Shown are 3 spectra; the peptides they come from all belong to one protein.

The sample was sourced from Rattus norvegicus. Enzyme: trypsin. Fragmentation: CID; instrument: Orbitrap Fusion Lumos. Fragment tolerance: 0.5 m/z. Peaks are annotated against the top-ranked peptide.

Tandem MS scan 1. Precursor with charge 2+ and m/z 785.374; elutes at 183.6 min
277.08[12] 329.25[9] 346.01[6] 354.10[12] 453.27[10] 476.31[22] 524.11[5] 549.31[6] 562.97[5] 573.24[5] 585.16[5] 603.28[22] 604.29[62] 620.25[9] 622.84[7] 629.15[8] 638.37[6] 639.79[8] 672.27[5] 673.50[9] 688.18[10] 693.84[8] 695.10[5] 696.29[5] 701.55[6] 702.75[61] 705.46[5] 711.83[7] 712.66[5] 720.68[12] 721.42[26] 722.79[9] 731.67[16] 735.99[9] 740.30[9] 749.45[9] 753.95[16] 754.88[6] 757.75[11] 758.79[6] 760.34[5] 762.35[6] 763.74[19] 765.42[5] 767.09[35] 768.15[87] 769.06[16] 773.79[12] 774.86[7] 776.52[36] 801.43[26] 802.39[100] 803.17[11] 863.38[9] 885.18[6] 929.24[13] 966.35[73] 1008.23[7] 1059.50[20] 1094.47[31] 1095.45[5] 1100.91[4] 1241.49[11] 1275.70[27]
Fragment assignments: 768.15 [y6], 966.35 [y8 +PT], 1094.47 [y9 +Q], 1241.49 [y10 +F], 329.25 [b1 +[+229.1629]-V], 476.31 [b2 +F], 604.29 [b3 +Q], 701.55 [b4 +P], 802.39 [b5 +T], 1059.50 [b7 +PC[+57.0215]], 1275.70 [b9 +SE], 277.08 [y2-H2O], 776.52 [precursor-H2O(2+)], 769.06 [y6 isotope], 1095.45 [y9 isotope]
Match: [+229.1629]-VFQPTPC[+57.0215]SEEF
Reliability: almost certain

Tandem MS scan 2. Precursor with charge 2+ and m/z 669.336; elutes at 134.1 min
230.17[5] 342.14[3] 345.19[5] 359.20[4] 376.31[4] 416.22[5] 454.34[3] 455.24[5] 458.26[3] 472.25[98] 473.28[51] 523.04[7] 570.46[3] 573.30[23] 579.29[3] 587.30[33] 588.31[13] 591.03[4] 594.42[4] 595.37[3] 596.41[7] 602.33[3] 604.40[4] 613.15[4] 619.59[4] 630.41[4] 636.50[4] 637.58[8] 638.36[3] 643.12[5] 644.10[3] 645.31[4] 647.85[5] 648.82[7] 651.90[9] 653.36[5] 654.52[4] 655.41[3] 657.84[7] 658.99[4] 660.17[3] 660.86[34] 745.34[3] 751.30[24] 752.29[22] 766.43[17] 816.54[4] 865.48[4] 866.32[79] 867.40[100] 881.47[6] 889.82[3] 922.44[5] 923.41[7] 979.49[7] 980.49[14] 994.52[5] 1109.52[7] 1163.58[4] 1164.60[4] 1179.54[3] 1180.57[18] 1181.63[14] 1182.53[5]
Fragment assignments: 359.20 [y3 +PSR], 472.25 [y4 +L], 587.30 [y5 +D], 865.48 [y7 +YD], 922.44 [y8 +G], 416.22 [b1 +[+229.1629]-W], 751.30 [b4 +GYD], 866.32 [b5 +D], 979.49 [b6 +L], 1163.58 [b8 +PS], 342.14 [y3-NH3], 454.34 [y4-H2O], 588.31 [y5 isotope]
Match: [+229.1629]-WGYDDLPSR
Reliability: almost certain

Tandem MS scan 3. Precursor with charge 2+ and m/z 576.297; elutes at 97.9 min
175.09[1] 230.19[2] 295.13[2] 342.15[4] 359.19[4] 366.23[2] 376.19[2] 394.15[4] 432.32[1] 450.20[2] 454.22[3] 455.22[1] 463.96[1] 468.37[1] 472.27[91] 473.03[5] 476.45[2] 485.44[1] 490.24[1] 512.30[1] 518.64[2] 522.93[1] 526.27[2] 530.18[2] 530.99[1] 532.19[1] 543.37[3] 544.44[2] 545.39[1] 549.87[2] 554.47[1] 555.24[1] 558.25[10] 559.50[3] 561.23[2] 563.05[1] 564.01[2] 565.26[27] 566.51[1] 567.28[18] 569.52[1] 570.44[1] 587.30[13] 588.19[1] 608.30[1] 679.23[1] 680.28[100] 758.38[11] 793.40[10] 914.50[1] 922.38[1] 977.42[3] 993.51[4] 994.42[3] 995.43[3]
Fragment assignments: 359.19 [y3 +PSR], 472.27 [y4 +L], 587.30 [y5 +D], 450.20 [b2 +[+229.1629]-GY], 565.26 [b3 +D], 680.28 [b4 +D], 793.40 [b5 +L], 977.42 [b7 +PS], 342.15 [y3-NH3], 454.22 [y4-H2O], 567.28 [precursor-H2O(2+)], 588.19 [y5 isotope]
Match: [+229.1629]-GYDDLPSR
Reliability: almost certain

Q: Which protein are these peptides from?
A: Bile acid-CoA:amino acid N-acyltransferase (Baat, Q63276).

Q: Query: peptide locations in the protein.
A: WGYDDLPSR (194-202), GYDDLPSR (195-202), VFQPTPCSEEF (274-284).

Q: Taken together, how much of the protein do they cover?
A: 20 out of 420 residues (5%).